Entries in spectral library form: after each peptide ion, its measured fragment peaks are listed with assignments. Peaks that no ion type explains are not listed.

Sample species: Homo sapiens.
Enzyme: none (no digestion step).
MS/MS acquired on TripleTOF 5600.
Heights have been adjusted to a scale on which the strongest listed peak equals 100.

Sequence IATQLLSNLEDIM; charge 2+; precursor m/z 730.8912
(296.19, 12%) <internal LLS-H2O>
(314.21, 12%) <internal LLS>
(378.18, 14%) <y3>
(386.24, 11%) <a4>
(414.24, 22%) <b4>
(428.25, 34%) <internal LLSN>
(527.33, 18%) <b5>
(622.37, 25%) <b6-H2O>
(640.40, 31%) <b6>
(709.43, 13%) <b7-H2O>
(727.42, 13%) <b7>
(803.34, 13%) <y7-H2O>
(823.44, 27%) <b8-H2O>
(841.48, 27%) <b8>
(954.57, 21%) <b9>
(1083.59, 12%) <b10>
(1180.61, 25%) <b11-H2O>
(1198.65, 100%) <b11>
Assignment confidence: 0.99

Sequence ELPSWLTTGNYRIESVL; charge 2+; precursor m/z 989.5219
(136.07, 17%) <Imm-Y>
(159.09, 26%) <Imm-W>
(243.13, 18%) <b2>
(484.26, 10%) <internal LPSW>
(567.29, 13%) <y10-H2O 2+>
(868.45, 21%) <y15 2+>
(993.52, 17%) <y8>
(1050.56, 34%) <y9>
(1099.54, 11%) <b10>
(1151.61, 40%) <y10>
(1234.65, 23%) <y11-H2O>
(1252.67, 100%) <y11>
(1347.72, 15%) <y12-H2O>
(1365.75, 48%) <y12>
(1418.72, 9%) <b12>
Assignment confidence: 0.99